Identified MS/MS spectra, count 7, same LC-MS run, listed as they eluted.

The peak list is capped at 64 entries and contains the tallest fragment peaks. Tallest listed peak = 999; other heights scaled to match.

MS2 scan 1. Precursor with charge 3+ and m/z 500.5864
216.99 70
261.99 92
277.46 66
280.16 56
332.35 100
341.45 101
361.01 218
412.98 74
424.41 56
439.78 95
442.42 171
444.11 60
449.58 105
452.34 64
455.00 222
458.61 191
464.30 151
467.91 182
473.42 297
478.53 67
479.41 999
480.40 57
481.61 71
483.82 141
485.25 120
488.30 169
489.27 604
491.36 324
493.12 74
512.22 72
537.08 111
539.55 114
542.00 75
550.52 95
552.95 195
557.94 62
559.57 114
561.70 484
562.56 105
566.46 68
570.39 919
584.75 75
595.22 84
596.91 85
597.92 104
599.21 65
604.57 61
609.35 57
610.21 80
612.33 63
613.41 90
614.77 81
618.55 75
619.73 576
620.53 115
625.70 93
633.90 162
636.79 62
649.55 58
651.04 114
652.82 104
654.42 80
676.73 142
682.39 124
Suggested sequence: M(ox)NVQQSDQLHKR
Conf.: 0.99
Lower-ranked matches: nothing close
Assignments: b2 (261.99), b3 (361.01), b4 (489.27), y9^2 (570.39), y10^2 (619.73), y11^2 (676.73)

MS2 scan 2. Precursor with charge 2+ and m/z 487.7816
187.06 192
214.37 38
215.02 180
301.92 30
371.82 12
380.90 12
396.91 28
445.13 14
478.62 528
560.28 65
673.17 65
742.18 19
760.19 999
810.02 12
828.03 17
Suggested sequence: TLSIDAVQK
Conf.: 0.99
Lower-ranked matches: nothing close
Assignments: a2 (187.06), b2 (215.02), b3 (301.92), b4-H2O (396.91), prec-H2O^2 (478.62), y5 (560.28), y6 (673.17), y7-H2O (742.18), y7 (760.19)

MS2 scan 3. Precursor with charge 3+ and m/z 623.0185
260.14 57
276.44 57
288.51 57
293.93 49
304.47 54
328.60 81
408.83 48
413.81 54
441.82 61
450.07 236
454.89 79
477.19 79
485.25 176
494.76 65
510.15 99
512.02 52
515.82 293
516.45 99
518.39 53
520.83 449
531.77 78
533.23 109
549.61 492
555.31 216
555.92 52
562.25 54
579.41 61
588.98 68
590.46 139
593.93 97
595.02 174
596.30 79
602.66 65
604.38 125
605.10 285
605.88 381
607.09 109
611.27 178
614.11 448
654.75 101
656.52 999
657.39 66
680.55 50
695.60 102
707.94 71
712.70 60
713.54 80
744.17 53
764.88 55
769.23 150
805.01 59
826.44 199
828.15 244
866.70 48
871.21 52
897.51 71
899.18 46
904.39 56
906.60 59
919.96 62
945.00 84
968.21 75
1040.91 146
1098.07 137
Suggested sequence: QLTDEQLAAAGITPGLIR
Conf.: 0.90
Lower-ranked matches: nothing close
Assignments: y6^2 (328.60), y8^2 (413.81), b11^2 (549.61), y5 (555.31), b12^2 (605.88), b13^2 or y6 (656.52), y7 (769.23), y8 (826.44), b7 (828.15), y9 (897.51), b8 (899.18)

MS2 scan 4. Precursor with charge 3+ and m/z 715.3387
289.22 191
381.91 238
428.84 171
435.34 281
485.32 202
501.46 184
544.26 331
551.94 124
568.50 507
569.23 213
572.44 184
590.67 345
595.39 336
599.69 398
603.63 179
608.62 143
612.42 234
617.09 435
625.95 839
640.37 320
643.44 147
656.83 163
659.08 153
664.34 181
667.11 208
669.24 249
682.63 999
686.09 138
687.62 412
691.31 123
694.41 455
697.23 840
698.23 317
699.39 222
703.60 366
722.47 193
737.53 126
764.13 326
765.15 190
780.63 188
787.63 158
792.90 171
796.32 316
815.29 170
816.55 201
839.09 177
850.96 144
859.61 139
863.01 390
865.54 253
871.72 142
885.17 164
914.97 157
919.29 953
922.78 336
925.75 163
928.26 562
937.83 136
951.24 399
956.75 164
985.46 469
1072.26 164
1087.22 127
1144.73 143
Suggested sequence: M(ox)QDSATGSGSIEAIYNTINR
Conf.: 0.90
Lower-ranked matches: nothing close
Assignments: y2 (289.22), y4-H2O (485.32), b12^2 (590.67), y5 or b13-H2O^2 (617.09), b14^2 (682.63), b15^2 (764.13), y6 (780.63), b17-H2O^2 (863.01), b18^2 (928.26), b19^2 (985.46)

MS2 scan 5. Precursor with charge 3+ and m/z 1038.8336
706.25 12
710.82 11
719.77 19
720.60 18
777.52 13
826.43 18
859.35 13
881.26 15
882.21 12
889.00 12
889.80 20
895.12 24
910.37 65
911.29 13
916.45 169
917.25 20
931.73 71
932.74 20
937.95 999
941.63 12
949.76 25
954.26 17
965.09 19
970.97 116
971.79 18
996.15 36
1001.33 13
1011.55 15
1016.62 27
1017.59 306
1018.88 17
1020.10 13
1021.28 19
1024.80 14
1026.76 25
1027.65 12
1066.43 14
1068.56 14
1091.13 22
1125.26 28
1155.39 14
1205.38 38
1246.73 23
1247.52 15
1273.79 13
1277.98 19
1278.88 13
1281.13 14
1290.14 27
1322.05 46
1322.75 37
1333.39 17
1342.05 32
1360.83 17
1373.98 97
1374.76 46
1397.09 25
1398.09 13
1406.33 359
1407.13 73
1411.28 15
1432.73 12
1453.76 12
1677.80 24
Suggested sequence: GFVPASM(ox)VEDHFVEDFSSYKGKVM(ox)TFK
Conf.: 0.99
Lower-ranked matches: nothing close
Assignments: b9-H2O (916.45), b9-H2O isotope (917.25), y24^3 (937.95), y25^3 (970.97), y18^2 (1091.13), y20^2 (1205.38), y22^2 (1322.05), y24-H2O^2 (1397.09), y24^2 (1406.33)

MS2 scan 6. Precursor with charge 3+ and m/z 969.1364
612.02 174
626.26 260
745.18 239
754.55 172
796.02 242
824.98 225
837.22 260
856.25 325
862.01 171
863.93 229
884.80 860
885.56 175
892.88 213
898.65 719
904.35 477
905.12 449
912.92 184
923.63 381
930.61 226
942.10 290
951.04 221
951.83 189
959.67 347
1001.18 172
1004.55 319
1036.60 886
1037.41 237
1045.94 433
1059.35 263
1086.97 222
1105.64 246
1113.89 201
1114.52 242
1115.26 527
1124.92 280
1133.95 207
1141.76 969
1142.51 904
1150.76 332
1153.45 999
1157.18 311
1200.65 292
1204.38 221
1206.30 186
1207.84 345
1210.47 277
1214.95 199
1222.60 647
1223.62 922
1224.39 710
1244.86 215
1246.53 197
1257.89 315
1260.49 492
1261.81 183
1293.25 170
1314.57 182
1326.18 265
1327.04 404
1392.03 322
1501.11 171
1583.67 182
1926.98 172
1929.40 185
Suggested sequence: AAADVFMMPHDQVGQMAEAGLLYPNTK
Conf.: 0.90
Lower-ranked matches: nothing close
Assignments: b8 (837.22), b19^2 (1001.18), y10 (1105.64), b22^2 (1142.51), b12 (1314.57)

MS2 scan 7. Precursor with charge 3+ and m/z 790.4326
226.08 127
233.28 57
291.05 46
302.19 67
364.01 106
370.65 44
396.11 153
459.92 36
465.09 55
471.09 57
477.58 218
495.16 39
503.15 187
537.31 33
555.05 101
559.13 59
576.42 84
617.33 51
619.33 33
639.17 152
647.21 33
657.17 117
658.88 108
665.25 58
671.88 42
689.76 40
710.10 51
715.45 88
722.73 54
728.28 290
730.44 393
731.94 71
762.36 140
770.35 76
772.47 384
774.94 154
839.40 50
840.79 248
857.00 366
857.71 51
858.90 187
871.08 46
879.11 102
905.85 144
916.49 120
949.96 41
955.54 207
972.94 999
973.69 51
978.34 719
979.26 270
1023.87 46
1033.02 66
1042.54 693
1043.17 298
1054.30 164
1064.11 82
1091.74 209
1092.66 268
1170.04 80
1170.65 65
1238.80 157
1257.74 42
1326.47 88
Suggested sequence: ADVQGSVEALAASLQKIEVEGVR
Conf.: 0.99
Lower-ranked matches: nothing close
Assignments: b4-H2O (396.11), b5 (471.09), y5 (559.13), b7-H2O (639.17), b14^2 or b7 (657.17), b9-H2O (839.40), y16^2 (857.00), b18^2 (905.85), y18^2 (949.96), b19^2 (955.54), y19^2 (978.34), y20^2 (1042.54), y10 (1170.65), y11 (1257.74)

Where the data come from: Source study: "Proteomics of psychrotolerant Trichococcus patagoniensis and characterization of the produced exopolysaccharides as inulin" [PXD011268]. Sample origin: Trichococcus patagoniensis. Experimental condition: strain: DSM 18806T; material: cells; treatment: growth at 0 °C; extract: French press lysate, in-gel tryptic digest; fraction: gel slice b. The digesting enzyme was trypsin. Spectra were acquired by CID fragmentation; the instrument was LTQ Orbitrap. MS2 resolution: low (0.5 m/z tolerance).